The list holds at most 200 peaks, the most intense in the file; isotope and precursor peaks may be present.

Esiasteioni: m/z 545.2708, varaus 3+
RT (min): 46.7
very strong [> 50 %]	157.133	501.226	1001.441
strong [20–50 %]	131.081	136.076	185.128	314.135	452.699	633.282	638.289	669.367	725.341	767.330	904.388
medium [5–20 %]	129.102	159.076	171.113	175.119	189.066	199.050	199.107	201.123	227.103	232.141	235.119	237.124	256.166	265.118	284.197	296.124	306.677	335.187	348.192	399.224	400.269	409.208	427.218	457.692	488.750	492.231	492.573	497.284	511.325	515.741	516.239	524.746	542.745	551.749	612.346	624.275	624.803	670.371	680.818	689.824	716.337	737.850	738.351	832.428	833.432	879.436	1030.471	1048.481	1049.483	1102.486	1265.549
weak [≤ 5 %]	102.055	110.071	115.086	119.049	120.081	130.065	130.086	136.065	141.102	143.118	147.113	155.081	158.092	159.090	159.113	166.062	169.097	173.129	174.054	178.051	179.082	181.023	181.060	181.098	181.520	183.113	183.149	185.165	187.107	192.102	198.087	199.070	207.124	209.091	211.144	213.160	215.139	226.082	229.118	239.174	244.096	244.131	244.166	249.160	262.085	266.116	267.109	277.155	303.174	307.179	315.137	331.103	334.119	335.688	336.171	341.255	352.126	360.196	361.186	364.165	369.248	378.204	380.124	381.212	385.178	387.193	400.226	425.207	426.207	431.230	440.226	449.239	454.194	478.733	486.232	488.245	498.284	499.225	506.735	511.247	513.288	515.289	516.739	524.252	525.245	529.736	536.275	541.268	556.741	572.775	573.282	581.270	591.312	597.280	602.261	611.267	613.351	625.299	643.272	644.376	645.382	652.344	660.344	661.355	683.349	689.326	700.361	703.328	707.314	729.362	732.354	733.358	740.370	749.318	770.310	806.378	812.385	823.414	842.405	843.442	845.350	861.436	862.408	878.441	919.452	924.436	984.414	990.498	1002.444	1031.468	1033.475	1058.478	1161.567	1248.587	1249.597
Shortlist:
1. ALAIYTPHEGGYEGR	very high
Mods: none
Theoretical neutral mass: 1632.7896 Da
Mass error: +0.6 ppm
Share of listed intensity explained: 53%
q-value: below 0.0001
Source protein: NAD(P)H-quinone oxidoreductase subunit N, chloroplastic (KIW84_054178, A0A9D4WTQ9)
Residues the ladder does not order: A1-L2, G11-Y12
Peaks accounted for: {"102.055": "E immonium", "110.071": "H immonium", "136.076": "Y immonium", "157.133": "a2", "158.092": "y1-NH3", "171.113": "internal-TP-CO", "175.119": "y1", "181.098": "internal-TP-H2O", "185.128": "b2", "199.107": "internal-TP", "207.124": "internal-PH-CO", "232.141": "y2", "235.119": "internal-PH", "237.124": "internal-YT-CO", "249.160": "internal-IY-CO", "256.166": "b3", "265.118": "internal-YT", "267.109": "internal-HE", "277.155": "internal-IY", "341.255": "a4", "348.192": "internal-AIY", "361.186": "y3", "369.248": "b4", "378.204": "internal-IYT", "449.239": "internal-AIYT", "452.699": "y8++", "501.226": "y9++", "542.745": "y10-H2O++", "551.749": "y10++", "581.270": "y5", "624.275": "y11-H2O++", "633.282": "y11++", "638.289": "y6", "680.818": "y12-H2O++", "689.824": "y12++", "716.337": "y13-H2O++", "725.341": "y13++", "749.318": "y7-H2O", "767.330": "y7", "904.388": "y8", "984.414": "y9-NH3", "1001.441": "y9", "1002.444": "y9 M+1", "1102.486": "y10", "1265.549": "y11"}

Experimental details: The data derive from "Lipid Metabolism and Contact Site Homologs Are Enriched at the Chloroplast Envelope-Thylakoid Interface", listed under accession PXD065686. Source organism: Lathyrus oleraceus. Experimental condition: material: chloroplast membrane fraction; extract: sucrose gradient membrane fraction, in-gel tryptic digest. The proteins underwent trypsin digestion. MS/MS acquired on Orbitrap Eclipse.